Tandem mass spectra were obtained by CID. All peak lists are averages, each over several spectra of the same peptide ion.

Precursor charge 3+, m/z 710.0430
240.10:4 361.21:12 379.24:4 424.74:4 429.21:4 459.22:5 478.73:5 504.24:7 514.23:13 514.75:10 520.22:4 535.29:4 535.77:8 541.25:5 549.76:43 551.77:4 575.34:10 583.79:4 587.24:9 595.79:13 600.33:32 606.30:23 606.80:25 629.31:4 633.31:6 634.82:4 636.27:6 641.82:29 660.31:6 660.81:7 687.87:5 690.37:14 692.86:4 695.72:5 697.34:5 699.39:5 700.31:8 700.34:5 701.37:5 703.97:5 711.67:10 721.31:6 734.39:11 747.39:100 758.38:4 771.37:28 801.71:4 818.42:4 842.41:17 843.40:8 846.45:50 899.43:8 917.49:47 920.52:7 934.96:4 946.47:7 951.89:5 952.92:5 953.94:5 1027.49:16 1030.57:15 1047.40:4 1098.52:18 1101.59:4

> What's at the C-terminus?
Arginine, written R.

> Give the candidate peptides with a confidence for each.
1) ANYHTLAAGQALAVGDTLVSR (prob. 0.99)

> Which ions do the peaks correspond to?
[(361.21, "y(3)"), (514.23, "b(10)^2+"), (541.25, "b(11)-NH3^2+"), (549.76, "b(11)^2+"), (575.34, "y(5)"), (587.24, "b(5)"), (606.30, "b(12)^2+"), (606.80, "b(12)^2+ isotope"), (633.31, "b(13)-NH3^2+"), (641.82, "b(13)^2+"), (690.37, "y(6)"), (700.34, "b(6)"), (747.39, "y(7)"), (771.37, "b(7)"), (842.41, "b(8)"), (843.40, "b(8) isotope"), (846.45, "y(8)"), (899.43, "b(9)"), (917.49, "y(9)"), (1027.49, "b(10)"), (1030.57, "y(10)"), (1098.52, "b(11)")]